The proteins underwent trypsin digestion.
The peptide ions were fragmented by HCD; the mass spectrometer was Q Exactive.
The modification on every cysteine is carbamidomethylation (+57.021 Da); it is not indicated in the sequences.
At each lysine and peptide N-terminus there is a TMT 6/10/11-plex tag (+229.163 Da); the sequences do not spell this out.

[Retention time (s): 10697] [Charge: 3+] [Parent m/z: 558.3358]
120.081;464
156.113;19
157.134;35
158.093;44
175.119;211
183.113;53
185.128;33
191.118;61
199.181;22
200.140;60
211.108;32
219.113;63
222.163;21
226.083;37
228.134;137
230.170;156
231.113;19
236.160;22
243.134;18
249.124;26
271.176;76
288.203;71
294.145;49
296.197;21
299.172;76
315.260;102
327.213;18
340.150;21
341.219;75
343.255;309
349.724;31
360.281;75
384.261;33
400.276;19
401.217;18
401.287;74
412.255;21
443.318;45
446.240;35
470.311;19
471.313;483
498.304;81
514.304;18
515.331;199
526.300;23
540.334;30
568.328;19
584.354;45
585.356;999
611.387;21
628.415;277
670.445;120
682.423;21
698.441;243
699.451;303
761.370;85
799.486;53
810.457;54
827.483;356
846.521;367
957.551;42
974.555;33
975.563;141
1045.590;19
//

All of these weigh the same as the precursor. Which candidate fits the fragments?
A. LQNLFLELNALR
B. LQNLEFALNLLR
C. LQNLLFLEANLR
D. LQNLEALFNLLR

(B)
Number of matched b and y ions: 7 for A, 15 for B, 7 for C and 11 for D.

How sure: 99%
Fragment assignments: [(120.081, "immonium F"), (157.134, "int(AL-CO)"), (158.093, "y1-NH3"), (175.119, "y1"), (185.128, "int(AL)"), (191.118, "int(FA-CO)"), (200.140, "int(NL-CO)"), (219.113, "int(FA)"), (228.134, "int(NL)"), (230.170, "whole tag"), (243.134, "int(LE)"), (271.176, "y2-NH3"), (288.203, "y2"), (299.172, "int(ALN)"), (315.260, "a1"), (341.219, "int(LNL)"), (343.255, "b1"), (384.261, "y3-NH3"), (401.287, "y3"), (412.255, "int(ALNL)"), (443.318, "a2"), (446.240, "int(FALN)"), (471.313, "b2"), (498.304, "y4-NH3"), (515.331, "y4"), (568.328, "b3-NH3"), (585.356, "b3"), (611.387, "y5-NH3"), (628.415, "y5"), (670.445, "a4"), (682.423, "y6-NH3"), (698.441, "b4"), (699.451, "y6"), (799.486, "a5"), (810.457, "b5-NH3"), (827.483, "b5"), (846.521, "y7"), (957.551, "y8-H2O"), (974.555, "b6"), (975.563, "y8"), (1045.590, "b7")]